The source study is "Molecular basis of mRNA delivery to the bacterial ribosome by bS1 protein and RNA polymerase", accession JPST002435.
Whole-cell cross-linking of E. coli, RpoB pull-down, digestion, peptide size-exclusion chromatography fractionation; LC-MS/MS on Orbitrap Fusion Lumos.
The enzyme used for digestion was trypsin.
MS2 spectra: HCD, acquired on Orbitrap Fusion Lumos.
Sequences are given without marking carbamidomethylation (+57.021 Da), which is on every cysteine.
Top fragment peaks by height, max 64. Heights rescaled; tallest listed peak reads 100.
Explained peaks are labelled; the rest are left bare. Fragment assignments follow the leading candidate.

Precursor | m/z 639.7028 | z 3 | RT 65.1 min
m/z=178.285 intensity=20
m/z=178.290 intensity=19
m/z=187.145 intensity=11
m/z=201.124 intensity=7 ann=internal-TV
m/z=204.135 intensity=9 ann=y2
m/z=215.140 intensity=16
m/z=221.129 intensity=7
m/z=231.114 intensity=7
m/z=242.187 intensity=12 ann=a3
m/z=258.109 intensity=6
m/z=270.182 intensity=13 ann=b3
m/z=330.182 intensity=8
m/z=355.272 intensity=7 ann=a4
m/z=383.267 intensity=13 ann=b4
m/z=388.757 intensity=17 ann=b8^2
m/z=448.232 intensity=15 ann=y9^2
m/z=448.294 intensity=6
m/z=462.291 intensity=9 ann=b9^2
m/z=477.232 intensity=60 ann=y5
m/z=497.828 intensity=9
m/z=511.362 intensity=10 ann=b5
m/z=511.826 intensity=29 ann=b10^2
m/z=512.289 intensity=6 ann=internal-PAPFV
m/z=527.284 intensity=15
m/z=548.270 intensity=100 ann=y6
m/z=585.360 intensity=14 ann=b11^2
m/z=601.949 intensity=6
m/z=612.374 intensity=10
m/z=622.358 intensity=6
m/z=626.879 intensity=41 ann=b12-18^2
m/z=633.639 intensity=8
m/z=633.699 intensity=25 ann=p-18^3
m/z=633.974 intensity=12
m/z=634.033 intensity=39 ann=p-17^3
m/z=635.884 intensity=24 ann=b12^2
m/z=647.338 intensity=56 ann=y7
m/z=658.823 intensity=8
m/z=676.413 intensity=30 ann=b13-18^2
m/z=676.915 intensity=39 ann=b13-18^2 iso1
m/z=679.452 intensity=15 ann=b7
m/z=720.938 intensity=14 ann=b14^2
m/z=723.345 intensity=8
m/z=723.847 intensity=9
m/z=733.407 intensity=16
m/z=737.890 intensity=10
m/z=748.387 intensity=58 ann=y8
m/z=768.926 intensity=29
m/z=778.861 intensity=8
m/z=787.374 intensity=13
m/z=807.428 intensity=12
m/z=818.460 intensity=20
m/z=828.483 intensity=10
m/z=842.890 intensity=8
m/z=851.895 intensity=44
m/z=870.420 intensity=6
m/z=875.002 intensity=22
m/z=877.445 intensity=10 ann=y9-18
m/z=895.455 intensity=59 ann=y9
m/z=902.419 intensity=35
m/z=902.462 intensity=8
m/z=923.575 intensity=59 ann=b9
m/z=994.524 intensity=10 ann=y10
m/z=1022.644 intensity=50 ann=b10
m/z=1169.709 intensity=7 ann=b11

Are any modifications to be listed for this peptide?
Yes. The peptide carries the following: deamidation on N17.

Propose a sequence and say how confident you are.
{"LGVLKPAPFVFTVAGTN(+0.98)GK": "95%"}

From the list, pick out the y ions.
y2, y5, y6, y7, y8, y9 and y10.

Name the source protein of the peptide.
Dihydrofolate synthase/folylpolyglutamate synthase (folC, P08192), residues 42 to 60.

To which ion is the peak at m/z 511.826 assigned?
The peak at m/z 511.826 comes from b10^2, that is, the first 10 residues (LGVLKPAPFV), charge 2+.

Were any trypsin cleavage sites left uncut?
Zero missed sites.